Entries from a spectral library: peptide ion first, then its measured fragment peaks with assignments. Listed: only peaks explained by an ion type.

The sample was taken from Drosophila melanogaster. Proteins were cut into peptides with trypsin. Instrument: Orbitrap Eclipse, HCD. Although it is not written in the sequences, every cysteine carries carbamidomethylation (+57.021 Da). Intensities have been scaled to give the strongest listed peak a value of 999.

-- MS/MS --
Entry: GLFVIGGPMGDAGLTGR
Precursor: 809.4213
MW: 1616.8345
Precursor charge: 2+
# m/z (Th) | Height | Annotation
143.118 | 202 | a2
171.113 | 110 | b2
175.119 | 176 | y1
215.139 | 124 | internal LT
228.134 | 185 | internal IGG
318.181 | 542 | b3
389.254 | 116 | a4
417.250 | 240 | b4
503.296 | 102 | y5
574.331 | 230 | y6
746.378 | 129 | y8
974.470 | 312 | y10
1031.494 | 367 | y11
1088.514 | 999 | y12
1201.599 | 405 | y13
Assignment confidence: almost certain